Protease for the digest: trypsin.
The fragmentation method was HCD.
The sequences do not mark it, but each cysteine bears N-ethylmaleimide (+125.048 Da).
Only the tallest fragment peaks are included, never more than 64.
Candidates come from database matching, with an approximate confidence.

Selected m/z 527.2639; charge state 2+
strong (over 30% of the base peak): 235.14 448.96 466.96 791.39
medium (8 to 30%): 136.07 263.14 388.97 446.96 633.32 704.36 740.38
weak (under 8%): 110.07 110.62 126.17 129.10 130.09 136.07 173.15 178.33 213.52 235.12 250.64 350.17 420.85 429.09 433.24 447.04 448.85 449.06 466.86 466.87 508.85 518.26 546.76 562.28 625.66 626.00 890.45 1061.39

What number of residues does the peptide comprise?
Residues: 11.

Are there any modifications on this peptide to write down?
No modifications to list.

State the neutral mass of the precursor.
The expression (m/z − 1.00728) × 2 evaluates to 1052.513 Da.

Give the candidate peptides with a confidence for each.
  YVSAAEGSAAK, 99%

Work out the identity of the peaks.
433.24 y5, 562.28 y6, 633.32 y7, 704.36 y8, 791.39 y9, 890.45 y10, 263.14 b2, 350.17 b3, 129.10 y1-H2O, 130.09 y1-NH3, 235.14 a2, 518.26 precursor-H2O++, 136.07 imm Y

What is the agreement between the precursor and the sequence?
The calculated m/z is 527.2642, so the error is -0.6 ppm.